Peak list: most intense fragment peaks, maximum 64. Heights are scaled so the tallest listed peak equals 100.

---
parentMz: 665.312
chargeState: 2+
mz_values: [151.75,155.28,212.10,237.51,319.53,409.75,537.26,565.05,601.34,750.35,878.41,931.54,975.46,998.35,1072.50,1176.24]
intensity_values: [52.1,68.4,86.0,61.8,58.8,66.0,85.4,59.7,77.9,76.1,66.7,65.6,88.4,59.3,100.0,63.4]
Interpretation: QEPPQYSHTSR (90%)
Theoretical neutral mass: 1328.6109 Da; Share of listed intensity explained: 29%; Bonds covered: 4 of 10; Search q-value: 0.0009; Taxon: Homo sapiens; Order taken from the database: Q1-E2, Y6-R11
Matched peaks: 1072.50 [y(9)] | 975.46 [y(8)] | 750.35 [y(6)] | 878.41 [y(7)]

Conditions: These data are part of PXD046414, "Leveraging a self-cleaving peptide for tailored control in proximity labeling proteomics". Material from Homo sapiens was analysed. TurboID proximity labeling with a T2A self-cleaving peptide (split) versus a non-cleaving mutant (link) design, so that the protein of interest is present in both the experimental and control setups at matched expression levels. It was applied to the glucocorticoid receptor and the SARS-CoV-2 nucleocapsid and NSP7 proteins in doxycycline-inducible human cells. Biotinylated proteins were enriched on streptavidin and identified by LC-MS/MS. Conditions of this sample: material: cells; extract: streptavidin pull-down of biotinylated proteins. The proteins were cleaved with trypsin. Measured on Q Exactive HF. Multiply charged fragments may be listed at their singly charged m/z, since the data were charge-deconvoluted.